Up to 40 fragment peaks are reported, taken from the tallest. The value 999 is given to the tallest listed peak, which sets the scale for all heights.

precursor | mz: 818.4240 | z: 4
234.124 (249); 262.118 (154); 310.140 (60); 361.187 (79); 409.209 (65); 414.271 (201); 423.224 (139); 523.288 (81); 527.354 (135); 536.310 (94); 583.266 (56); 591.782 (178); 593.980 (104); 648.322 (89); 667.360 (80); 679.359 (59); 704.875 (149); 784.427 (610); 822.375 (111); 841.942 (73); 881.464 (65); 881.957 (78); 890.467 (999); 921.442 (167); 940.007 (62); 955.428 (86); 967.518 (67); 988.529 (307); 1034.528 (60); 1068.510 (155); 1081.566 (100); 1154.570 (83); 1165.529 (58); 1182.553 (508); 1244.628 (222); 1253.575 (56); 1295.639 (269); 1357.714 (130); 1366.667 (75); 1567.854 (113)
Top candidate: NFVDVHQDLNIPVPDPIIYNSHTDLPVAK
Certainty: 0.99
Theoretical neutral mass: 3269.6721 Da | Share of listed intensity explained: 88% | Bond coverage: 16 of 28
Assigned peaks: 234.124 a2+, 262.118 b2+, 310.140 int. PDP, 361.187 b3+, 409.209 int. PVPD, 414.271 y4+, 423.224 int. PDPI, 523.288 y14+++, 527.354 y5+, 536.310 int. PDPII, 583.266 b10-NH3++, 591.782 b10++, 593.980 y16+++, 648.322 b11++, 679.359 y12++, 784.427 y14++, 841.942 y15++, 881.464 y16-H2O++, 881.957 y16-NH3++, 890.467 y16++, 940.007 y17++, 955.428 b8+, 967.518 y9+, 988.529 y18++, 1068.510 b9+, 1081.566 y10+, 1165.529 b10-NH3+, 1182.553 b10+, 1244.628 y11+, 1295.639 b11+, 1357.714 y12+, 1567.854 y14+

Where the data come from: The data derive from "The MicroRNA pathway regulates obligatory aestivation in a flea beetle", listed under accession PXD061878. The sample analysed here came from Psylliodes chrysocephalus. Sample conditions: material: whole body, adult females (pool of 4). Digestion was done with trypsin. Note that the data were acquired on Q Exactive with HCD fragmentation.